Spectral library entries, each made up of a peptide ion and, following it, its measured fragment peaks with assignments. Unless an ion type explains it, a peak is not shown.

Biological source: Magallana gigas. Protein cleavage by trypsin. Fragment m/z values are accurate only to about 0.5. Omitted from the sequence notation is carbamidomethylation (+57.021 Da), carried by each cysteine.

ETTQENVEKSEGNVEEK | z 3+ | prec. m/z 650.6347
442.11 [6.4] = b4-H2O; 504.14 [5.3] = y4; 510.31 [17.7] = y9 2+; 521.31 [21.9] = b9-H2O 2+; 564.86 [14.9] = b10-H2O 2+; 571.25 [9.2] = b5-H2O; 574.02 [15.5] = b10 2+ or y15 3+; 574.84 [26.2] = y10 2+
600.25 [5.2] = y5-H2O; 618.38 [8.2] = y5; 624.35 [19.4] = y11 2+; 629.48 [16.6] = b11-H2O 2+; 638.72 [100.0] = b11 2+; 672.36 [5.0] = y12-H2O 2+; 675.28 [92.6] = y6; 676.27 [29.0] = y6 isotope
681.48 [21.6] = y12 2+; 746.02 [40.1] = y13 2+; 764.48 [17.6] = b14-H2O 2+; 784.39 [18.4] = b7-H2O; 804.31 [15.7] = y7; 805.31 [7.5] = y7 isotope; 809.95 [10.5] = y14 2+; 891.45 [9.7] = y8
Probability: 99%

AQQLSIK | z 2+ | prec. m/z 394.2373
147.09 [3.3] = y1; 183.06 [11.8] = b2-NH3; 200.10 [33.3] = b2; 260.27 [3.9] = y2; 328.29 [7.9] = b3; 347.33 [12.2] = y3; 358.84 [10.7] = y6 2+; 441.30 [6.4] = b4
442.43 [7.6] = y4-H2O; 460.37 [17.0] = y4; 461.45 [2.4] = y4 isotope; 528.33 [2.4] = b5; 571.34 [3.7] = y5-NH3; 588.39 [100.0] = y5; 589.35 [17.5] = y5 isotope; 623.38 [4.0] = b6-H2O
641.35 [2.5] = b6
Probability: 99%